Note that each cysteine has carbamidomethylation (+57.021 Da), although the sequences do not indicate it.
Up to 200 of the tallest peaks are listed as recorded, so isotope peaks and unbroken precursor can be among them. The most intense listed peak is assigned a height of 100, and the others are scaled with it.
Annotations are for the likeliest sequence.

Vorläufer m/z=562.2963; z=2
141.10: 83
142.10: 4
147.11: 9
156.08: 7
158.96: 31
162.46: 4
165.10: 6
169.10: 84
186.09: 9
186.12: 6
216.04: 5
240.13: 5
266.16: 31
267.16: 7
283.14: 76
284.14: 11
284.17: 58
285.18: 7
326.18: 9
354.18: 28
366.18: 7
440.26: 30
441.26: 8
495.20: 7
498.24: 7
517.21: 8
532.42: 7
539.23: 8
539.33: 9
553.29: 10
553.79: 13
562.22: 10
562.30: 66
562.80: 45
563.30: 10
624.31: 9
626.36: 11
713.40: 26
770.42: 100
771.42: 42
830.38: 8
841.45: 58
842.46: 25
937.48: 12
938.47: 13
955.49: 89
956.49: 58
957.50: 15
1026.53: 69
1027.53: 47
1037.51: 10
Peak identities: 147.11 y_1, 284.17 y_2, 440.26 y_4, 539.33 y_5, 626.36 y_6, 713.40 y_7, 770.42 y_8, 841.45 y_9, 955.49 y_10, 1026.53 y_11, 169.10 b_2, 283.14 b_3, 354.18 b_4, 498.24 b_6, 266.16 y_2-H2O, 937.48 y_10-H2O, 938.47 y_10-NH3, 141.10 a_2, 326.18 a_4, 553.29 precursor-H2O++, 553.79 precursor-NH3++, 562.30 precursor++, 186.09 int(AN), 142.10 a_2 13C, 267.16 y_2-H2O 13C, 284.14 b_3 13C, 285.18 y_2 13C, 441.26 y_4 13C, 562.80 precursor++ 13C, 563.30 precursor++ 13C2, 771.42 y_8 13C, 842.46 y_9 13C, 956.49 y_10 13C, 957.50 y_10 13C2
Best candidate: PANAGSSVGVHK, probability 0.99
Mods: none | Molecular formula: C47H78N16O16 | Error: -0.1 ppm | Backbone bonds with an ion: 10 of 11 | Protein: D-alanine--D-alanine ligase (ddl, Q6MQ94) | Residues: 184-195 | Species: Bdellovibrio bacteriovorus | Precursor neutral mass: 1122.578 Da | Stretches of unproven order: G9-V10

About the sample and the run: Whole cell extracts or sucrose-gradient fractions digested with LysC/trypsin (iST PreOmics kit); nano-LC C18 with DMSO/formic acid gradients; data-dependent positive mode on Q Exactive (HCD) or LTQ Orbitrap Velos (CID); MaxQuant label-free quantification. Recorded for this sample: organism: Bdellovibrio bacteriovorus; material: cells; extract: whole cell extract; method: Q Exactive, HCD, 120 min gradient. The enzyme used for digestion was trypsin. Fragmentation method: HCD.